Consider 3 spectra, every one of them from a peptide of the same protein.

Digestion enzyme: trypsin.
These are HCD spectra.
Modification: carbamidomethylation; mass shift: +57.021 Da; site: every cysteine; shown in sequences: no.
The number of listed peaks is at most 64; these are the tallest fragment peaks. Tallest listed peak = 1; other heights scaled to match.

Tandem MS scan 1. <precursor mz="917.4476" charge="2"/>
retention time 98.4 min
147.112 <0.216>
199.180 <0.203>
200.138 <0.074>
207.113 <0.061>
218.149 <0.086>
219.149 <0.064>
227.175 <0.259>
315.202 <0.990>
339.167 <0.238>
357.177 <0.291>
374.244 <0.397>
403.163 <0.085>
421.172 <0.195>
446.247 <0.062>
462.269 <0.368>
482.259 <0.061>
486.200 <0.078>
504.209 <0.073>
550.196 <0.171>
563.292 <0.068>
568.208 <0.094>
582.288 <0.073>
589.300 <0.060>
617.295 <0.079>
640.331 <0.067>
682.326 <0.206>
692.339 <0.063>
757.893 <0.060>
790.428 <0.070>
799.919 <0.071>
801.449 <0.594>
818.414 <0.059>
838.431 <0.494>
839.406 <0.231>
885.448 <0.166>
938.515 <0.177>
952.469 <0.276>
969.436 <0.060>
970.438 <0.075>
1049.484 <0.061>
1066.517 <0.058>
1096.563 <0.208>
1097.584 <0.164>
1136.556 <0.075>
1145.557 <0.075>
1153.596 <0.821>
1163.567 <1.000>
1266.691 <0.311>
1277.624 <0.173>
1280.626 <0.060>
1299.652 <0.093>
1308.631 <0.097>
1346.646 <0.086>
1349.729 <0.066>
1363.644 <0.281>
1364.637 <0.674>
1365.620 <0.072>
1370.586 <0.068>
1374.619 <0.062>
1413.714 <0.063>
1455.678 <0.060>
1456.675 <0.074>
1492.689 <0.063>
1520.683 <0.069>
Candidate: GDFTM(ox)IGGTHPIEFPAK
Assignment confidence: 99%
Peak annotations: 147.11 is y1 | 218.15 is y2 | 315.20 is y3 | 462.27 is y4 | 801.45 is y7 | 938.52 is y8 | 1096.56 is y10 | 1153.60 is y11 | 1266.69 is y12 | 1413.71 is y13 | 757.89 is y14++ | 421.17 is b4 | 568.21 is b5 | 200.14 is y2-H2O | 1136.56 is y11-NH3 | 403.16 is b4-H2O | 504.21 is b5-CH4SO | 550.20 is b5-H2O | 617.30 is b6-CH4SO | 969.44 is b10-CH4SO | 1455.68 is b14-CH4SO | 885.45 is p-CH4SO++ | 1456.68 is b14-CH4SO 13C

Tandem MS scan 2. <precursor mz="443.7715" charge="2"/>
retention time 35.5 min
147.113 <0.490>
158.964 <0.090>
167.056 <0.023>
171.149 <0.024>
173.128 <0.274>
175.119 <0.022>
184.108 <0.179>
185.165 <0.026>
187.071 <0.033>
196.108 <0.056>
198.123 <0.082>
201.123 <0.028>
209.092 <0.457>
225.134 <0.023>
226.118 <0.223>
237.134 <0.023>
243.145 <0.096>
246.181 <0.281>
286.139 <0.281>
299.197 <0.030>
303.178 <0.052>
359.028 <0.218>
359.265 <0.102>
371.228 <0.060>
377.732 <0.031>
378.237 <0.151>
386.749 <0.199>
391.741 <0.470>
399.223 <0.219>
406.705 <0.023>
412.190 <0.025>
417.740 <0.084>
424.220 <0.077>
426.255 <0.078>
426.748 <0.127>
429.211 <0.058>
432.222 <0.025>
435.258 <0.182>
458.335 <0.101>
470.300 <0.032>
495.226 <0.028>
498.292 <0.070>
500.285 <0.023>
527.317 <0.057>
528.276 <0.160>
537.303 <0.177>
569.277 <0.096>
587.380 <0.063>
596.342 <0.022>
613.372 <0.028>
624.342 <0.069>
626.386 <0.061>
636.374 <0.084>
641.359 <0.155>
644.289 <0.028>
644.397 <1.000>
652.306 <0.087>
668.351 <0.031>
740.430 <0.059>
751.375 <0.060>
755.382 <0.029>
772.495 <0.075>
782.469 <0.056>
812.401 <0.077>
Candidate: NKGEVLVK
Assignment confidence: 99%
Peak annotations: 147.11 is y1 | 246.18 is y2 | 359.27 is y3 | 458.34 is y4 | 587.38 is y5 | 644.40 is y6 | 772.50 is y7 | 386.75 is y7++ | 243.15 is b2 | 429.21 is b4 | 528.28 is b5 | 641.36 is b6 | 740.43 is b7 | 626.39 is y6-H2O | 378.24 is y7-NH3++ | 225.13 is b2-H2O | 226.12 is b2-NH3 | 500.29 is a5 | 435.26 is p-NH3++ | 187.07 is internal GE | 286.14 is internal GEV | 399.22 is internal GEVL

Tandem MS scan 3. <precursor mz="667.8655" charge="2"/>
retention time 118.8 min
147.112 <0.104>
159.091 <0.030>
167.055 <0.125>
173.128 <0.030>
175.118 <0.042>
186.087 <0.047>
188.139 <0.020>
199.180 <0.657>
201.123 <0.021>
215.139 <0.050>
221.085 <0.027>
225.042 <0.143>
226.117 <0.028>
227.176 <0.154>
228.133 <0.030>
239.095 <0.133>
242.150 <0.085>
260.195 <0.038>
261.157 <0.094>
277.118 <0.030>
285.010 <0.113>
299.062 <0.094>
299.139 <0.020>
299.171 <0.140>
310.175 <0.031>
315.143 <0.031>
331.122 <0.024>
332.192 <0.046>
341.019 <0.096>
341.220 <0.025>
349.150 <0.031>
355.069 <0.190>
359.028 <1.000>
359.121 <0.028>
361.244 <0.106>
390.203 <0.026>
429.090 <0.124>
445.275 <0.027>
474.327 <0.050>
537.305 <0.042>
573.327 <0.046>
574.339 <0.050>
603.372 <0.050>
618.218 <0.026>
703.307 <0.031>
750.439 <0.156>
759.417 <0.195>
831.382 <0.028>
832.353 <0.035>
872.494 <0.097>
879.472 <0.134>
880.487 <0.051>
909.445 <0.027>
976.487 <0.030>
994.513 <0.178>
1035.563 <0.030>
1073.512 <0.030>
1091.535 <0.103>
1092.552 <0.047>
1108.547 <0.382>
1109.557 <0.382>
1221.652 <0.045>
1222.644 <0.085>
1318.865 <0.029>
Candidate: IINDEFELTLK
Assignment confidence: 99%
Peak annotations: 147.11 is y1 | 260.20 is y2 | 361.24 is y3 | 474.33 is y4 | 603.37 is y5 | 750.44 is y6 | 879.47 is y7 | 994.51 is y8 | 1108.55 is y9 | 1221.65 is y10 | 227.18 is b2 | 341.22 is b3 | 976.49 is y8-H2O | 1091.54 is y9-NH3 | 199.18 is a2 | 359.12 is internal NDE | 390.20 is internal FEL | 1109.56 is y9 13C

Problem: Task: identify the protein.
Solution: YCE I like family protein (B9G79_09095, A0A1Z3N8E5, Bdellovibrio bacteriovorus).

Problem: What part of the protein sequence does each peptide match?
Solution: NKGEVLVK (118-125), GDFTMIGGTHPIEFPAK (126-142), IINDEFELTLK (181-191).

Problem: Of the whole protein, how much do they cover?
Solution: The peptides cover 36 of the 196 residues, i.e. 18%.